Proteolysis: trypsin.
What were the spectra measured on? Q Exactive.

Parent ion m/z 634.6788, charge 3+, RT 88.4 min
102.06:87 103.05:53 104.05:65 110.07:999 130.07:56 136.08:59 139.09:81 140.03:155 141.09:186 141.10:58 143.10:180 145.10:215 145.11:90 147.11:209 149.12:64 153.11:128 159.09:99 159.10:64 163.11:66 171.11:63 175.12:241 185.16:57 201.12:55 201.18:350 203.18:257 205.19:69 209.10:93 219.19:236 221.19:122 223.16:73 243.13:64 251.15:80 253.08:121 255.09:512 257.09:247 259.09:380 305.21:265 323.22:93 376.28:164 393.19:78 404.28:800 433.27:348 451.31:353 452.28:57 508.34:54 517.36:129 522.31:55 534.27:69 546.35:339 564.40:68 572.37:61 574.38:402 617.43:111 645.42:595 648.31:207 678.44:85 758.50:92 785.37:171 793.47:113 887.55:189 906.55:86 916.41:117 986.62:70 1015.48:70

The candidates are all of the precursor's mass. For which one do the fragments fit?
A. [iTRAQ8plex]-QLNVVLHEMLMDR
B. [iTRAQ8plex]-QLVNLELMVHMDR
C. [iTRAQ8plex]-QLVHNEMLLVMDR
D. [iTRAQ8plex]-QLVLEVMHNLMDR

D - [iTRAQ8plex]-QLVLEVMHNLMDR.

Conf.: confident
Identified fragments:
y1+ 175.12
y4+ 534.27
y5+ 648.31
y6+ 785.37
y6++ 393.19
y7+ 916.41
y8+ 1015.48
b1+ 433.27
b2+ 546.35
b3+ 645.42
b4+ 758.50
b5+ 887.55
b6+ 986.62
a3+ 617.43
imm(E) 102.06
imm(M) 104.05
imm(H) 110.07